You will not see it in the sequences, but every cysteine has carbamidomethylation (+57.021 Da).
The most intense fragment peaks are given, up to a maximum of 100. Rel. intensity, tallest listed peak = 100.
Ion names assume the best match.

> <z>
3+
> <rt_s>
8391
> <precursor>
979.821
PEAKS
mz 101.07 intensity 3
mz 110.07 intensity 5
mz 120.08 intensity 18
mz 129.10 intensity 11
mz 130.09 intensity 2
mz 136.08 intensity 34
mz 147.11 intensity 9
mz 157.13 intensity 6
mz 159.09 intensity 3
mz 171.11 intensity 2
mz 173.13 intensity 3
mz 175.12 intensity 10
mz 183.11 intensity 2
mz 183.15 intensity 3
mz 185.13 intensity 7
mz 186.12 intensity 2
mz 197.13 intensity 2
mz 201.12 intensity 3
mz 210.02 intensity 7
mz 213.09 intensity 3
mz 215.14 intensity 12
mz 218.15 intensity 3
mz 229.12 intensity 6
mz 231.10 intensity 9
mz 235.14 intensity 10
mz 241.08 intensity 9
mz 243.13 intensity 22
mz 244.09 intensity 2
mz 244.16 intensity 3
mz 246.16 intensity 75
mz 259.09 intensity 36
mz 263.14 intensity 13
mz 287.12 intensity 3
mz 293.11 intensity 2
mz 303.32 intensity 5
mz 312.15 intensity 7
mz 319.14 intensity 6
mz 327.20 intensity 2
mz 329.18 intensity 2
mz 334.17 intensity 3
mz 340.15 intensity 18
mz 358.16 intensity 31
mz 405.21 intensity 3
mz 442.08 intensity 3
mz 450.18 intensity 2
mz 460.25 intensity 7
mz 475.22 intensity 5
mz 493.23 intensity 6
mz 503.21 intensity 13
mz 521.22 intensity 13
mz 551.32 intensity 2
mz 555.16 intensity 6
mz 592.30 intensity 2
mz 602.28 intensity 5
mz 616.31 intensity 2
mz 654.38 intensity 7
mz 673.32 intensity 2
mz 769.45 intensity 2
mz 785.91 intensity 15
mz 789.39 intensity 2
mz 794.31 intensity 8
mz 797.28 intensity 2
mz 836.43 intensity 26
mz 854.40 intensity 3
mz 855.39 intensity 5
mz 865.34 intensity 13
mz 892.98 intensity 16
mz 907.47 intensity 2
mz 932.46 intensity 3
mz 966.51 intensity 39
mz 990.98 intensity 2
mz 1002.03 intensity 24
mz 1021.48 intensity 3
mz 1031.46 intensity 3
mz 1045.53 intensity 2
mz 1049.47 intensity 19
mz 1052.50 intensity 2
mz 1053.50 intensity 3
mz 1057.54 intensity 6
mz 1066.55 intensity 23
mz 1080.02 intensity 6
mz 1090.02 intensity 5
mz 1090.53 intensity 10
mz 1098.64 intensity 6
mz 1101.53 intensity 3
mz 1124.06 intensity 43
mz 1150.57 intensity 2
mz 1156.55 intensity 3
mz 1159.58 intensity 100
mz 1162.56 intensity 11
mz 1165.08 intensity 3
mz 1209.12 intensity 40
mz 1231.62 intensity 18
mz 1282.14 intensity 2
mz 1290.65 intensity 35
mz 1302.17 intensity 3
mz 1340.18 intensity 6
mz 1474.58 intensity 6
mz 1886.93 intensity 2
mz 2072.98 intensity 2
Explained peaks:
m/z 175.12: y1 +R
m/z 246.16: y2 +A
m/z 460.25: y4 +VD
m/z 785.91: y15^2+
m/z 836.43: y16^2+ +T
m/z 892.98: y17^2+ +L
m/z 966.51: y18^2+ +F
m/z 1002.03: y19^2+ +A
m/z 1066.55: y20^2+ +E
m/z 1124.06: y21^2+ +D
m/z 1159.58: y22^2+ +A
m/z 1209.12: y23^2+ +V
m/z 1290.65: y24^2+ +Y
m/z 1340.18: y25^2+ +V
m/z 259.09: b2 +EE
m/z 358.16: b3 +V
m/z 521.22: b4 +Y
m/z 1057.54: y20-18^2+
m/z 1150.57: y22-18^2+
m/z 1282.14: y24-17^2+
m/z 241.08: b2-18
m/z 340.15: b3-18
m/z 503.21: b4-18
m/z 602.28: b5-18
m/z 673.32: b6-18
m/z 231.10: a2
m/z 493.23: a4
m/z 171.11: int(VA)
m/z 197.13: int(PV)
m/z 201.12: int(EV-28)
m/z 215.14: int(LT)
m/z 229.12: int(EV)
m/z 235.14: int(VY-28)
m/z 243.13: int(EI)
m/z 263.14: int(VY)
m/z 334.17: int(YVA)
m/z 120.08: imm F
m/z 136.08: imm Y
Best candidate: EEVYVADEAFLTGTAAEITPVRDVDAR
Match probability: 0.99
Molecular formula: C128H201N33O46; Calculated mass: 2936.4403 Da; Cleavages seen: 14 of 26; Precursor neutral mass: 2936.441 Da

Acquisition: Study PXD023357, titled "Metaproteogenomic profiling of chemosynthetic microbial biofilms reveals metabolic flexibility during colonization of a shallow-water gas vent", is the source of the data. Metaproteogenomic study of filamentous chemosynthetic microbial biofilms at a shallow-water CO2/H2S gas vent, comparing a young biofilm (grown 4 days on glass slides) with an established filament community on rocks. One sample of each stage was analysed by label-free metaproteomics, with metagenomes used for protein identification. Recorded for this sample: organism: microbial mat metagenome (Epsilon- and Gammaproteobacteria); material: filamentous microbial biofilm; setting: shallow-water marine gas vent, about 3 m depth; extract: total protein, Laemmli buffer and urea, in-gel trypsin digest; method: label-free nanoLC-MS/MS, C18, Q Exactive HF, data-dependent acquisition. Enzyme: trypsin.